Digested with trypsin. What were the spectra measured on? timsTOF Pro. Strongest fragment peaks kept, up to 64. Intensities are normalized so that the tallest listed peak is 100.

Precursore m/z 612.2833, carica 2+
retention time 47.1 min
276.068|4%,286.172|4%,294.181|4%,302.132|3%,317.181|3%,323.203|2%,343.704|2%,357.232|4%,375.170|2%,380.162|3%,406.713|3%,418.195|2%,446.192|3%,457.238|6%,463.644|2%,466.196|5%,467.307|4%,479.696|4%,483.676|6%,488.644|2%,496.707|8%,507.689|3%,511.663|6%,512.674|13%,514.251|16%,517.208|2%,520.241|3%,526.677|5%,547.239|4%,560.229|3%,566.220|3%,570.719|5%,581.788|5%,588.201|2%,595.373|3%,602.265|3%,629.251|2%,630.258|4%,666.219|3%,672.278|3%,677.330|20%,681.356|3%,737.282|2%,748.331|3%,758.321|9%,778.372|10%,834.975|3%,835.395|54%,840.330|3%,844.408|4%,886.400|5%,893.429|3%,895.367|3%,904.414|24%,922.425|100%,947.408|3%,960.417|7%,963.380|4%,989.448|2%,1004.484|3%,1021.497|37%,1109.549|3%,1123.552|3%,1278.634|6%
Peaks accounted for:
294.181,y2
457.238,y3
677.330,y5
778.372,y6
835.395,y7
418.195,y7^2
922.425,y8
1021.497,y9
302.132,b3
446.192,b5
547.239,b6
904.414,y8-H2O
1004.484,y9-NH3
Candidate sequences:
1. N[Deamidated]SVSGTYGYFK | fairly high
Modifications: deamidation on N1
Molecular formula: C56H78N12O19
Theoretical neutral mass: 1222.5506 Da
Matched intensity: 56%
Bond coverage: 7 of 10
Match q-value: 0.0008
Measured neutral mass: 1222.552 Da
Residues the ladder does not order: N1-S2, Y7-G8, F10-K11